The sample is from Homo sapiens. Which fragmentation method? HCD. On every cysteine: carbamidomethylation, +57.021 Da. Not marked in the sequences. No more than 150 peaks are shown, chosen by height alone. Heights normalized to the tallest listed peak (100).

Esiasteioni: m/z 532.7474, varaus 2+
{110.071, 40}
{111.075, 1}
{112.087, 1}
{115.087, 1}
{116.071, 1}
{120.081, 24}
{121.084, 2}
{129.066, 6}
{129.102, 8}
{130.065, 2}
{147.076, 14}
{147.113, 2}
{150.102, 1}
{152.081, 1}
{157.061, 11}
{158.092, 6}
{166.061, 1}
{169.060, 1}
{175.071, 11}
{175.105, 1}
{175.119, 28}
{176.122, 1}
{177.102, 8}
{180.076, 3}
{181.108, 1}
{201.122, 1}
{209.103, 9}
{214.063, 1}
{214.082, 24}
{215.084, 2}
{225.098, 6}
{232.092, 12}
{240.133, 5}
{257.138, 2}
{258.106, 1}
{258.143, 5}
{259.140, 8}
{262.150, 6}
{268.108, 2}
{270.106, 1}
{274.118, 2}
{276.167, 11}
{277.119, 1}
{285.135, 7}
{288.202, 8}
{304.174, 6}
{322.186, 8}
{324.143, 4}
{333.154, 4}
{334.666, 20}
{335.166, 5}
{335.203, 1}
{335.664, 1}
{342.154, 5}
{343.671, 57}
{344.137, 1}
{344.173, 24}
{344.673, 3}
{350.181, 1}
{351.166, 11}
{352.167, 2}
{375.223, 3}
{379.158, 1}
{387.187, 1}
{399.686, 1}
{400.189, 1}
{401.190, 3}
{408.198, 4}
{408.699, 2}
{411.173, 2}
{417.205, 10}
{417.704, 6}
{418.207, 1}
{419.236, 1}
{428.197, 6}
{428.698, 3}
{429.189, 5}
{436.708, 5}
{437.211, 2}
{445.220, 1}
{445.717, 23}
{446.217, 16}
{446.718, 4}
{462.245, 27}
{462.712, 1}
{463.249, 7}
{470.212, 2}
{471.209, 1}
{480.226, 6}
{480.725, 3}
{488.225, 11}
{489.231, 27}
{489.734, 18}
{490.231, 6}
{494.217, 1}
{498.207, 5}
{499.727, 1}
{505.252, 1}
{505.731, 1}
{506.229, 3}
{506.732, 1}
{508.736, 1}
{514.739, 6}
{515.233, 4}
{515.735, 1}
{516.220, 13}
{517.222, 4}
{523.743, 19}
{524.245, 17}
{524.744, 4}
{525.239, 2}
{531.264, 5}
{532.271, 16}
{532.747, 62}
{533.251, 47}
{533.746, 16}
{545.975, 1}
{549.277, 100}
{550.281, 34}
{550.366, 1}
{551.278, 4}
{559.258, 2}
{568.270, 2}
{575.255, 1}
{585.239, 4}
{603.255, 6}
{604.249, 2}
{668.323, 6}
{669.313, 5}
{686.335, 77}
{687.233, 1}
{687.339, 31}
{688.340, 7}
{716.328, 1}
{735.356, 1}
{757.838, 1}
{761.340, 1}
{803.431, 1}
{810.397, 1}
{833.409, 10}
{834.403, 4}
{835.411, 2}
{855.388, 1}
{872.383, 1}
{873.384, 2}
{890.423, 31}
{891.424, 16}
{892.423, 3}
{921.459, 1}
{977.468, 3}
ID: SSGFHSWTR
ID confidence: 99%
Alternative assignments: none close
Error: -3.1 ppm
Share of listed intensity explained: 82%
From protein: Neurofilament heavy polypeptide (NEFH, P12036)
Position in protein: 44-52
Organism: Homo sapiens
Measured neutral mass: 1063.480 Da
Residues the ladder does not order: none
Ion assignments:
| m/z | ion |
|---|---|
| 110.07 | imm. H |
| 111.08 | imm. H+i |
| 112.09 | imm. R-NH3 |
| 120.08 | imm. F |
| 121.08 | imm. F+i |
| 147.08 | a2 |
| 157.06 | b2-H2O |
| 158.09 | y1-NH3 |
| 175.07 | b2 |
| 175.12 | y1 |
| 176.12 | y1+i |
| 214.08 | b3-H2O |
| 215.08 | b3-H2O+i |
| 225.10 | HS internal |
| 232.09 | b3 |
| 257.14 | FH-CO internal |
| 259.14 | y2-NH3 |
| 274.12 | SW internal |
| 276.17 | y2 |
| 285.14 | FH internal |
| 334.67 | y5-H2O^2 |
| 335.17 | y5-H2O^2+i |
| 342.15 | GFH internal |
| 343.67 | y5^2 |
| 344.17 | y5^2+i |
| 344.67 | y5^2+2i |
| 351.17 | a4 |
| 352.17 | a4+i |
| 379.16 | b4 |
| 408.20 | y6-H2O^2 |
| 408.70 | y6-H2O^2+i |
| 417.21 | y6^2 |
| 417.70 | y6^2+i |
| 418.21 | y6^2+2i |
| 429.19 | SGFH internal |
| 436.71 | y7-H2O^2 |
| 437.21 | y7-H2O^2+i |
| 445.22 | y3-NH3 |
| 445.72 | y7^2 |
| 446.22 | y7^2+i |
| 446.72 | y7^2+2i |
| 462.25 | y3 |
| 463.25 | y3+i |
| 480.23 | y8-H2O^2 |
| 480.73 | y8-H2O^2+i |
| 488.23 | a5 |
| 489.23 | y8^2 |
| 489.73 | y8^2+i |
| 490.23 | y8^2+2i |
| 498.21 | b5-H2O |
| 516.22 | b5 |
| 517.22 | b5+i |
| 523.74 | parent-H2O^2 |
| 524.25 | parent-H2O^2+i |
| 524.74 | parent-H2O^2+2i |
| 531.26 | y4-H2O |
| 532.75 | parent^2 |
| 533.25 | parent^2+i |
| 549.28 | y4 |
| 550.28 | y4+i |
| 575.26 | a6 |
| 585.24 | b6-H2O |
| 603.26 | b6 |
| 668.32 | y5-H2O |
| 669.31 | y5-NH3 |
| 686.34 | y5 |
| 687.34 | y5+i |
| 688.34 | y5+2i |
| 833.41 | y6 |
| 890.42 | y7 |
| 891.42 | y7+i |
| 892.42 | y7+2i |